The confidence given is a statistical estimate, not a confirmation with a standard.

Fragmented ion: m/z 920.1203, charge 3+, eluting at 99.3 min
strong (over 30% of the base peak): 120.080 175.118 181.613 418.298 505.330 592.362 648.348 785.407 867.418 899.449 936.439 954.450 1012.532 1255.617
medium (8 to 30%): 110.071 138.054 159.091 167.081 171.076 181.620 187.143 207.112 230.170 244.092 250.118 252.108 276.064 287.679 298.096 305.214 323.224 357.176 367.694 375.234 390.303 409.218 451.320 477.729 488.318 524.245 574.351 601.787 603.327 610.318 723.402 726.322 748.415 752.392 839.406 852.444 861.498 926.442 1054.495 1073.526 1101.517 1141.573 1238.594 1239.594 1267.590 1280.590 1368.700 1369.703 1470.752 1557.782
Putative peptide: [+304.2071]-LSSC[+57.0215]DSFTSTINELNHC[+57.0215]LSLR [99%]
Calculated monoisotopic mass: 2757.3387 Da
Share of listed intensity explained: 65%
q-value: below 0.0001
Organism: Homo sapiens
Precursor neutral mass: 2757.339 Da
Stretches of unproven order: T8-T10, S19-L20
Peaks accounted for:
110.071: H immonium
120.080: F immonium
175.118: y1
244.092: internal-NE
252.108: internal-NH
276.064: internal-C[+57.0215]D
298.096: internal-HC[+57.0215]
305.214: cleaved tag
357.176: internal-INE
375.234: y3
390.303: a1
418.298: b1
488.318: y4
505.330: b2
574.351: b3-H2O
592.362: b3
648.348: y5
752.392: b4
785.407: y6
867.418: b5
899.449: y7
936.439: b6-H2O
954.450: b6
1012.532: y8
1073.526: a7
1101.517: b7
1141.573: y9
1238.594: y10-NH3
1239.594: y10-NH3 13C
1255.617: y10
1368.700: y11
1369.703: y11 13C

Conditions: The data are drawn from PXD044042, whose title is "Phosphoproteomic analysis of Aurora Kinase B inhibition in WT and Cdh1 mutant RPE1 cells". Origin (species): Homo sapiens. Sample details: strain: RPE1; material: cells; tmt mix: wild type and Cdh1 mutant, barasertib and untreated. Enzymatic digestion was performed using trypsin. Fragmentation was carried out by HCD, with Orbitrap Eclipse as the instrument.